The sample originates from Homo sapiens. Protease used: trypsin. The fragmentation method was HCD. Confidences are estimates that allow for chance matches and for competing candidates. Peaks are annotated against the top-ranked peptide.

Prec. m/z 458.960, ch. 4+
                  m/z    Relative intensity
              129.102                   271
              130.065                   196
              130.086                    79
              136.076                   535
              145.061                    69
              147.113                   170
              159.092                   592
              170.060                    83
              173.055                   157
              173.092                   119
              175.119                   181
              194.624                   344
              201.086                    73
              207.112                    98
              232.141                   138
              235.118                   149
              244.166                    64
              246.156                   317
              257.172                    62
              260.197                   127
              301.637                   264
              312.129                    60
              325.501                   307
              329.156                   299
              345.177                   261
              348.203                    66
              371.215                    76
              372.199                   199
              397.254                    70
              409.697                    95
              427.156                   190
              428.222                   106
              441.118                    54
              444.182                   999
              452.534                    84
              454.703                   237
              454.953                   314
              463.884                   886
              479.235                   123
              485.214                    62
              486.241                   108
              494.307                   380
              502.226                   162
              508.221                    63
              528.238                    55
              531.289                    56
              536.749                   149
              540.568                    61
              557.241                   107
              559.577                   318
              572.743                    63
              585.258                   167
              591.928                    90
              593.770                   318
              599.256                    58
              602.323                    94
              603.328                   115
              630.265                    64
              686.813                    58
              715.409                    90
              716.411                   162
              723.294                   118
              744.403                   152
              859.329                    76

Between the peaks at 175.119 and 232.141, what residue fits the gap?
The difference is 57.022, which corresponds to glycine (G), residue mass 57.021.

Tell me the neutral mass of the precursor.
In daltons, 1831.811, from (m/z − 1.00728) × 4.

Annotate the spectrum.
175.119: y1
232.141: y2
194.624: y3²⁺
130.086: y3³⁺
345.177: y5²⁺
409.697: y6²⁺
325.501: y7³⁺
463.884: y10³⁺
502.226: y11³⁺
540.568: y12³⁺
559.577: y13³⁺
329.156: b3
444.182: b4
630.265: b5
859.329: b7
508.221: b8²⁺
572.743: b9²⁺
723.294: b11²⁺
371.215: y3-NH3
486.241: y4-NH3
479.235: y7-NH3²⁺
536.749: y8-NH3²⁺
593.770: y9-NH3²⁺
686.813: y10-NH3²⁺
312.129: b3-NH3
427.156: b4-NH3
454.703: precursor-NH3⁴⁺
145.061: int. GD-CO
173.055: int. GD
159.092: W immonium
454.953: precursor-NH3⁴⁺ iso1

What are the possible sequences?
#1 RGDDWNDREWDRGR (prob. 99%)

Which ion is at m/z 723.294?
The peak at m/z 723.294 comes from b11²⁺, that is, the first 11 residues (RGDDWNDREWD), charge 2+.

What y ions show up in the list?
y1, y2, y3, y5, y6, y7, y10, y11, y12 and y13.